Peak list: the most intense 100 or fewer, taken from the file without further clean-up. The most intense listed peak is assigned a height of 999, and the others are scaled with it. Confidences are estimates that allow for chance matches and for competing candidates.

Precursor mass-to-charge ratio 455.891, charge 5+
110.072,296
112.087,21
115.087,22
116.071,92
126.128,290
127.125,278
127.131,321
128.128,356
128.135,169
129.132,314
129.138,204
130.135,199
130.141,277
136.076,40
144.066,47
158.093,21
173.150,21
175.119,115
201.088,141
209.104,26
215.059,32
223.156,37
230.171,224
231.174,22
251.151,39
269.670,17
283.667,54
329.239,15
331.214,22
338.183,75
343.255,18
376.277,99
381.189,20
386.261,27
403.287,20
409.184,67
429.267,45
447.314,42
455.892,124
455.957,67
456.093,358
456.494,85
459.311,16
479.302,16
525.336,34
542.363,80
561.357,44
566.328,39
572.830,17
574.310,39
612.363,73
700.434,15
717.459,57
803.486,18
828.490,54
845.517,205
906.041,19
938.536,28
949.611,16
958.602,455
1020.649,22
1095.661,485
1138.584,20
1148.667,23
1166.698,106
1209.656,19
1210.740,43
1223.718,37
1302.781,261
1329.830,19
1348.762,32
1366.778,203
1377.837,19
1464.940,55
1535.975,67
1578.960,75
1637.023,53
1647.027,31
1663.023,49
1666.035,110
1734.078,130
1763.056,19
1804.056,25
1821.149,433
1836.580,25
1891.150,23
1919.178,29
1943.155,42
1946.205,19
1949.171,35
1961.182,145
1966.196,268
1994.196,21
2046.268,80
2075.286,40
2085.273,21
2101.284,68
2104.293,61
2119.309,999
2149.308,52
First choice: [+229.1629]-VGRPTASK[+229.1629]ASK[+229.1629]EK[+229.1629] [very likely]
Modified residues: a TMT 6/10/11-plex tag on the N-terminus, a TMT 6/10/11-plex tag on K8, a TMT 6/10/11-plex tag on K11 and a TMT 6/10/11-plex tag on K13 | Formula: C89[13C]16H183N23[15N]4O27 | Share of listed intensity explained: 33% | Cleavages seen: 9 of 12 | Taxon: Homo sapiens
Explained peaks: 128.13 [reporter]; 127.13 [reporter]; 129.13 [reporter]; 126.13 [reporter]; 127.13 [reporter]; 130.14 [reporter]; 230.17 [whole tag]; 129.14 [reporter]; 130.14 [reporter]; 128.14 [reporter]; 1734.08 [y10]; 455.89 [prec^5]; 376.28 [y1]; 542.36 [b3]; 1535.98 [y8]; 1464.94 [y7]; 1637.02 [y9]; 525.34 [b3-NH3]; 386.26 [b2]; 231.17 [whole tag M+1]; 1020.65 [y5]; 112.09 [R-NH3 immonium]; 949.61 [y4]; 329.24 [b1]

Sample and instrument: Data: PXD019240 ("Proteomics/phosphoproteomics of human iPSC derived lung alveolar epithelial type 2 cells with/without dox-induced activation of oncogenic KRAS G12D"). Sample species: Homo sapiens. Sample conditions: strain: iPSC line with NKX2-1 GFP and SFTPC tdTomato reporters; material: iPSC-derived alveolar epithelial type 2 cells; genotype: doxycycline-inducible KRAS G12D in AAVS1; extract: whole proteome; tmt mix: doxycycline vs vehicle. Digestion enzyme: trypsin. Source instrument: Q Exactive HF-X. Fragment peaks have been charge-reduced to 1+ wherever their charge could be determined.